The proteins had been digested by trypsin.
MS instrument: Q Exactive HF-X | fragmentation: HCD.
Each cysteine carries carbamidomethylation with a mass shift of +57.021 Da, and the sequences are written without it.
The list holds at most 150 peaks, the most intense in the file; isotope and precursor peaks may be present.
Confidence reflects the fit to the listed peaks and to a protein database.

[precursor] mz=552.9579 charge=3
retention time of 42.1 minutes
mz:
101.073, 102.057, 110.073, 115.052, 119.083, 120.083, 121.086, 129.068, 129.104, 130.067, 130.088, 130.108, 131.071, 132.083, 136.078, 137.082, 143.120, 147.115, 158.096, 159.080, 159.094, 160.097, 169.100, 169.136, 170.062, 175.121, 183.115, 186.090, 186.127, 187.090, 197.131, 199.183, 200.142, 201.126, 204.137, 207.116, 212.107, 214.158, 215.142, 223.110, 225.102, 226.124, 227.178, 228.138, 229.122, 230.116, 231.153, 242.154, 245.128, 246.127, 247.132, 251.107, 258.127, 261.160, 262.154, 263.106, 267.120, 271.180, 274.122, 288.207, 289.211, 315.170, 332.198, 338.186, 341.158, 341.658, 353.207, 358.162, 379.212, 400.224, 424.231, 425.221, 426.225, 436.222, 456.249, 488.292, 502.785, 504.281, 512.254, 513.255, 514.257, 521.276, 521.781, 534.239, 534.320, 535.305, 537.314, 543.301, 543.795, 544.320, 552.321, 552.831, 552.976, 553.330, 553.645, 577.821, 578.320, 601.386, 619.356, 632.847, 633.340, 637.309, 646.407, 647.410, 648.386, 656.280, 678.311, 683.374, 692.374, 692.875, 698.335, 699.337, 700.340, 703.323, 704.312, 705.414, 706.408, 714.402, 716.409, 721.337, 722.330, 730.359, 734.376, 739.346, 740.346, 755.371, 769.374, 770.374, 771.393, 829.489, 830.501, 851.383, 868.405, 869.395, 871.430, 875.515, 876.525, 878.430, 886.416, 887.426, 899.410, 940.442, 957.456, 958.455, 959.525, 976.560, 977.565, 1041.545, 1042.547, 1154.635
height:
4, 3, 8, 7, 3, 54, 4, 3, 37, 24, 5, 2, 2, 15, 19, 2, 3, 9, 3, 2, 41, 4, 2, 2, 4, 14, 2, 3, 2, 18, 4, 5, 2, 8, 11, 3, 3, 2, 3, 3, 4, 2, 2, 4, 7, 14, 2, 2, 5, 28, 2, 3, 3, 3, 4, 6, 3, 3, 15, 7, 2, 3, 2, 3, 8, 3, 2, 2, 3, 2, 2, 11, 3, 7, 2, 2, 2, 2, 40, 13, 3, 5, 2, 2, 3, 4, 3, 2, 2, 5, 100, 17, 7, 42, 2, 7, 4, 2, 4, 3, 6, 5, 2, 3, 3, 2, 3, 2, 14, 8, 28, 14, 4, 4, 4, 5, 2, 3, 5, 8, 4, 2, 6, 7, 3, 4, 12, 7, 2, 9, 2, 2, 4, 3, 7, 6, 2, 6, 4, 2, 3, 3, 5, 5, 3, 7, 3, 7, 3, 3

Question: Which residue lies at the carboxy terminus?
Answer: Lysine (K)

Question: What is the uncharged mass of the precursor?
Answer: It comes to 1655.852 Da, via (m/z − 1.00728) × 3.

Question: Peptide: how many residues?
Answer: 15 residues long.

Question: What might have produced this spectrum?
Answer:
- SWTQIGIHDSSLQGK, probability 0.99

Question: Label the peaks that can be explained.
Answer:
* 159.094 = Imm-W
* 129.104 = y1-H2O
* 246.127 = a2
* 274.122 = b2
* 692.374 = y13 2+
* 204.137 = y2
* 147.115 = y1
* 110.073 = Imm-H
* 692.875 = y13 2+ isotope
* 436.222 = y8 2+
* 577.821 = y11 2+
* 1041.545 = y10
* 734.376 = y7
* 633.340 = y12-NH3 2+
* 521.276 = y10 2+
* 130.088 = y1-NH3
* 160.097 = Imm-W isotope
* 101.073 = Imm-Q
* 578.320 = y11 2+ isotope
* 619.356 = y6
* 1154.635 = y11
* 632.847 = y12-H2O 2+
* 1042.547 = y10 isotope
* 315.170 = y3-NH3
* 247.132 = a2 isotope
* 400.224 = TQIG internal
* 332.198 = y3
* 186.127 = y2-H2O
* 683.374 = y13-H2O 2+
* 521.781 = y10 2+ isotope
* 130.108 = y1-H2O isotope